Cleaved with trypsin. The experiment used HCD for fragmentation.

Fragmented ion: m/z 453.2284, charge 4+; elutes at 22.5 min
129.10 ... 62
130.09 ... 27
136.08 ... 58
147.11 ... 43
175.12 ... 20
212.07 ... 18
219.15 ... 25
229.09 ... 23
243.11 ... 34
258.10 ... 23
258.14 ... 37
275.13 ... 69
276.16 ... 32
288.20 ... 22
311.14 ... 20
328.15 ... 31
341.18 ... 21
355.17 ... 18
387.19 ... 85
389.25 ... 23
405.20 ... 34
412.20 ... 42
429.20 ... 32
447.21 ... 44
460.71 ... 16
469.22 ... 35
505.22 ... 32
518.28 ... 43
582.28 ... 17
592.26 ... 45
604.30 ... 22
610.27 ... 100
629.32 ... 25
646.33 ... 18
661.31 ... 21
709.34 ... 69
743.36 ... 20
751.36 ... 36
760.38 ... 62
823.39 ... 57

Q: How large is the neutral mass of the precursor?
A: Using (m/z − 1.00728) × 4, the mass is 1808.884 Da.

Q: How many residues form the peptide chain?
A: The peptide has 15 residues.

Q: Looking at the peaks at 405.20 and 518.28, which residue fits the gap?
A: Spacing 113.08 -> leucine or isoleucine (L/I), residue mass 113.08.

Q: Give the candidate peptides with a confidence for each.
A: HHATYVNNLNQIEEK
Estimated confidence: very strong
Next best: none in contention

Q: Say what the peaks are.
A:
610.27 b5
387.19 y3-H2O
709.34 b6
275.13 b2
760.38 y6
129.10 y1-H2O
136.08 imm(Y)
823.39 b7
592.26 b5-H2O
447.21 b4
147.11 y1
518.28 y4
412.20 b7^2
258.14 y2-H2O
469.22 b8^2
405.20 y3
243.11 internal NQ
429.20 b4-H2O
276.16 y2
328.15 b3-H2O
130.09 y1-NH3
629.32 y5-NH3
229.09 internal NN
743.36 y6-NH3
355.17 b6^2
582.28 a5
460.71 b8-NH3^2